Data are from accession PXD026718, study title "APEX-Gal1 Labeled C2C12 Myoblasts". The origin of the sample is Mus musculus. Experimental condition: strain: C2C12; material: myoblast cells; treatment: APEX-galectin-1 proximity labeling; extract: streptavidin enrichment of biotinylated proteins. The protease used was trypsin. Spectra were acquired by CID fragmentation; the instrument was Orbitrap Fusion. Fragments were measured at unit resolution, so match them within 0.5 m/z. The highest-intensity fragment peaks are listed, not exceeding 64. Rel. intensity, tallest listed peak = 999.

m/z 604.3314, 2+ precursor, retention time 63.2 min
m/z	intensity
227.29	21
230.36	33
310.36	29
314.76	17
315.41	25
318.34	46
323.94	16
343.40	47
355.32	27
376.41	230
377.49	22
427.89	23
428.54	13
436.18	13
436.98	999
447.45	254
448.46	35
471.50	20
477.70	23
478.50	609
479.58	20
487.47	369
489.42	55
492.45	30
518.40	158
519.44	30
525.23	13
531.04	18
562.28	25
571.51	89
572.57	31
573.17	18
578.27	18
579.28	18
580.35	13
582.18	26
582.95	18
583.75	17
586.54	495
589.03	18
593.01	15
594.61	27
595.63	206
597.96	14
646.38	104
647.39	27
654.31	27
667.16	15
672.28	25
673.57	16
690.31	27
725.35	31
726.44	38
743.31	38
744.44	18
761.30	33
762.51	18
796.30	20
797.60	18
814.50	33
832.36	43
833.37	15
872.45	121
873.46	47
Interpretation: FSTPEQAAK[+229.1629]
Confidence in the match: near certain
Modifications: a TMT 6/10/11-plex tag on K9
Elemental formula: C51[13C]4H87N12[15N]O17
Theoretical neutral mass: 1206.6447 Da
Error: +2.9 ppm
Share of listed intensity explained: 70%
Backbone bonds with an ion: 6 of 8
From protein: Heterogeneous nuclear ribonucleoprotein L (Hnrnpl, Q8R081)
Neutral mass: 1206.648 Da
Order not shown by the fragments: F1-S2, P4-E5
Annotated peaks: 376.41 y1; 377.49 y1 M+1; 436.98 y6^2; 447.45 y2; 448.46 y2 M+1; 478.50 y7-18^2; 487.47 y7^2; 518.40 y3; 519.44 y3 M+1; 562.28 b5; 595.63 precursor-18^2; 646.38 y4; 647.39 y4 M+1; 672.28 b6-18; 690.31 b6; 743.31 b7-18; 744.44 b7-18 M+1; 761.30 b7; 814.50 b8-18; 832.36 b8; 833.37 b8 M+1; 872.45 y6; 873.46 y6 M+1